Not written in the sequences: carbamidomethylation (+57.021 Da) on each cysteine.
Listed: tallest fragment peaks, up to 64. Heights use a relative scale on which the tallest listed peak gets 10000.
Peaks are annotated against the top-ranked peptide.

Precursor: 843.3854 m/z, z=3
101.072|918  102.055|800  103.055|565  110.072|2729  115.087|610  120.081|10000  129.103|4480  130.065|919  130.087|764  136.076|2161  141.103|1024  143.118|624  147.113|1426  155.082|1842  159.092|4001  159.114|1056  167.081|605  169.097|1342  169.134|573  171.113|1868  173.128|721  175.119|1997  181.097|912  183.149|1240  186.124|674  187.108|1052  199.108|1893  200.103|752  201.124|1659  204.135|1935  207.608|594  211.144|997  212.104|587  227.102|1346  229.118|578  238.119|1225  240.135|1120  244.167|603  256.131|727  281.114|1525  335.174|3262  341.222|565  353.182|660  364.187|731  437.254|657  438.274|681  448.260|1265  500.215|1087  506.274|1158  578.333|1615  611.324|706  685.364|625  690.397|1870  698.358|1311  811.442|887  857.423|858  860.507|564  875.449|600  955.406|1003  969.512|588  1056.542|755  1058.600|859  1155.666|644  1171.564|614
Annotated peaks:
147.113 y1+ +K
204.135 y2+ +G
335.174 y3+ +M
448.260 y4+ +L
611.324 y5+ +Y
698.358 y6+ +S
811.442 y7+ +L
969.512 y9+ +SA
1056.542 y10+ +S
1171.564 y11+ +D
857.423 y16++
187.108 b2+ +SV
437.254 b4+ +IH
129.103 y1-H2O+
130.087 y1-NH3+
186.124 y2-H2O+
169.097 b2-H2O+
506.274 b5-H3PO4+
875.449 b9-H3PO4+
955.406 b9-H2O+
159.114 a2+
238.119 internal-GTP-H2O
256.131 internal-GTP
364.187 internal-LSY
500.215 internal-PTWD
110.072 immonium H
136.076 immonium Y
159.092 immonium W
Best match: SVIHS[Phospho]PNGTPTWDSSALSYLMGK
Estimated probability: 80%
Not ruled out: SVIHSPNGT[Phospho]PTWDSSALSYLMGK, probability 15%
Source protein: histidine kinase (nik-2, V5IR18); Observed mass: 2527.134 Da

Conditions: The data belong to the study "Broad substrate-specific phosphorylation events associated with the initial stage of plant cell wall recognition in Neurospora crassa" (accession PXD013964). Taxon: Neurospora crassa. Proteolytic enzyme: trypsin. The data come from Q Exactive.